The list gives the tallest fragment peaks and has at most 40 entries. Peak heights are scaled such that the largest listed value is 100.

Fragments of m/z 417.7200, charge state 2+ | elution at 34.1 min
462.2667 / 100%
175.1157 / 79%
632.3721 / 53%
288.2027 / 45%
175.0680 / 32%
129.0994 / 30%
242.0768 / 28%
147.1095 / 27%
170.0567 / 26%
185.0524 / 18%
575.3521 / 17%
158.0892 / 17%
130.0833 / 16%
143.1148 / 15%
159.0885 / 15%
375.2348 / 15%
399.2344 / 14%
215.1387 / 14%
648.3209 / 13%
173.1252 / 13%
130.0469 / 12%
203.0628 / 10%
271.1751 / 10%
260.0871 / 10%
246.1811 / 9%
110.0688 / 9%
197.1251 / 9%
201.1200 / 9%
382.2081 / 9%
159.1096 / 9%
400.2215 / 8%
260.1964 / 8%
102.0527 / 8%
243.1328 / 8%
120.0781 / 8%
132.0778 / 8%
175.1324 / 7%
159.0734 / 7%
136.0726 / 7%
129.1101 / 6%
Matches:
  EDKSSIR (confidence 60%)
Fragment ions:
462.2667 / 100% y4
175.1157 / 79% y1
632.3721 / 53% unknown
288.2027 / 45% y2
175.0680 / 32% unknown
129.0994 / 30% unknown
242.0768 / 28% unknown
147.1095 / 27% unknown
170.0567 / 26% unknown
185.0524 / 18% unknown
575.3521 / 17% unknown
158.0892 / 17% y1-NH3
130.0833 / 16% unknown
143.1148 / 15% unknown
159.0885 / 15% unknown
375.2348 / 15% y3
399.2344 / 14% unknown
215.1387 / 14% unknown
648.3209 / 13% unknown
173.1252 / 13% unknown
130.0469 / 12% unknown
203.0628 / 10% unknown
271.1751 / 10% y2-NH3
260.0871 / 10% unknown
246.1811 / 9% unknown
110.0688 / 9% unknown
197.1251 / 9% unknown
201.1200 / 9% unknown
382.2081 / 9% unknown
159.1096 / 9% unknown
400.2215 / 8% unknown
260.1964 / 8% unknown
102.0527 / 8% unknown
243.1328 / 8% unknown
120.0781 / 8% unknown
132.0778 / 8% unknown
175.1324 / 7% unknown
159.0734 / 7% unknown
136.0726 / 7% unknown
129.1101 / 6% unknown

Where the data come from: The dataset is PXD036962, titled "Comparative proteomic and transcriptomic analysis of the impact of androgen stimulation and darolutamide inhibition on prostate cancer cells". The sample was taken from Homo sapiens. VCaP cells lysed in 5% SDS, trypsin digestion (S-trap), high-pH reverse phase fractionation into 6 fractions, 2 h nanoLC-MS/MS on Q Exactive Plus, label-free quantification with MaxQuant. Sample conditions: strain: VCaP; material: prostate cancer cell line. Digestion protease: trypsin. Acquisition details: instrument Q Exactive Plus, fragmentation HCD.